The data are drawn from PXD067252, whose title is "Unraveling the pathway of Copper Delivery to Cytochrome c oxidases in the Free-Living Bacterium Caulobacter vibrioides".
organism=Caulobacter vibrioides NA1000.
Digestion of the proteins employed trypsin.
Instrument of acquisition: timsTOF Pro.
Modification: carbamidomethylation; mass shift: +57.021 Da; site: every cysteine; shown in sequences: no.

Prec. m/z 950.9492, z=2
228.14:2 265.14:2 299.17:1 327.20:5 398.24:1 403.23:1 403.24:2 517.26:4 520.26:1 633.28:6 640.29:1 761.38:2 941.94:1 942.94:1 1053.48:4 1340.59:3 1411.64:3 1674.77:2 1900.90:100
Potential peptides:
1. LNVYASAEYEKN[Deamidated]DEVR (95%)
Elemental formula: C82H125N21O31; Theoretical neutral mass: 1899.8850 Da; Bond coverage: 8 of 15; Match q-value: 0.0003; Source protein: TonB-dependent outer membrane receptor ChvT (chvT, A0A0H3CCA6); Species: Caulobacter vibrioides; Measured neutral mass: 1899.884 Da; Order taken from the database: L1-N2, S6-E8, Y9-E10, N12-D13, E14-R16
Fragment annotation: 403.23 y3; 633.28 y5; 761.38 y6; 1053.48 y8; 1340.59 y11; 1411.64 y12; 228.14 b2; 327.20 b3; 941.94 parent-18^2+; 1900.90 parent